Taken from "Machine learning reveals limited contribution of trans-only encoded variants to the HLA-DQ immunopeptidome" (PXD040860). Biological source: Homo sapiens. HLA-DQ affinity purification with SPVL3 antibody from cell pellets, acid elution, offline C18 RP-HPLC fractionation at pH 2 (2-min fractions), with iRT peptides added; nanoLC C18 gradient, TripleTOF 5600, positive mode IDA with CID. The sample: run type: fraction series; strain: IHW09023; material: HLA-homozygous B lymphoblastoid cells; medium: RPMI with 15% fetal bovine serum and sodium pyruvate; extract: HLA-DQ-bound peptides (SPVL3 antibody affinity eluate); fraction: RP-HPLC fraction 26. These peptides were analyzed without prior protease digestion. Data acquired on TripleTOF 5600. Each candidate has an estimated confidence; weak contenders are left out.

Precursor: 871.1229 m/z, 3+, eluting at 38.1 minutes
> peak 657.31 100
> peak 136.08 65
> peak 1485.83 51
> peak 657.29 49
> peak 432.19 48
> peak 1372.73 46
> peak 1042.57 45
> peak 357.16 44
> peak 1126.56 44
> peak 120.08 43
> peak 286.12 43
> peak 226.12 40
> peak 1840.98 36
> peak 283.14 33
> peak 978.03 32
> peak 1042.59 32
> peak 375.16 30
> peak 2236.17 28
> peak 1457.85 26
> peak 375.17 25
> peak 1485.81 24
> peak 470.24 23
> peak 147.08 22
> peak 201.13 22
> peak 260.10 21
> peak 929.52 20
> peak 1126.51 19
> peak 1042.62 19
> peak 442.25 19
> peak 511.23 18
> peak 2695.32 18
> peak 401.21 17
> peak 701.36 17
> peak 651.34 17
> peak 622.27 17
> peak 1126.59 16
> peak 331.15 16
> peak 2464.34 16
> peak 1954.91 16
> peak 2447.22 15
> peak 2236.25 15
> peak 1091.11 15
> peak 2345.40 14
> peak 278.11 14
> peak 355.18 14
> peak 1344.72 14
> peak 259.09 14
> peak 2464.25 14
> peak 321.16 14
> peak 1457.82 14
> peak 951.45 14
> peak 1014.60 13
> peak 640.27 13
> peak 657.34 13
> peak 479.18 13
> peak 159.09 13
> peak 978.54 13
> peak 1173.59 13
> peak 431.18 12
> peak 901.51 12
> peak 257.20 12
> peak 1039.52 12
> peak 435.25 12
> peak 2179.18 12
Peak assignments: 147.08 is y1, 278.11 is y2, 375.17 is y3, 432.19 is y4, 657.31 is y6, 1126.56 is y11, 929.52 is b8, 1042.59 is b9, 1173.59 is b10, 651.34 is b11++, 1372.73 is b12, 1485.81 is b13, 978.03 is b18++, 260.10 is y2-H2O, 357.16 is y3-H2O, 640.27 is y6-NH3, 701.36 is b6-H2O, 2447.22 is b23-H2O, 901.51 is a8, 1014.60 is a9, 1344.72 is a12, 1457.82 is a13, 283.14 is int. PQG, 286.12 is int. PMG, 331.15 is int. MQA, 470.24 is int. PMGAL, 511.23 is int. PQGPM, 978.54 is b18++ iso1
Rank 1: KMRMATPLLMQALPMGALPQGPMQ [0.90]
Mods: none | Formula: C113H195N31O29S5 | Calculated mass: 2610.3341 Da | Error: +4.9 ppm | Intensity explained: 48% | Backbone bonds with an ion: 11 of 23 | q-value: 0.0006 | Source protein: HLA class II histocompatibility antigen gamma chain (CD74, P04233) | Taxon: Homo sapiens | Precursor neutral mass: 2610.347 Da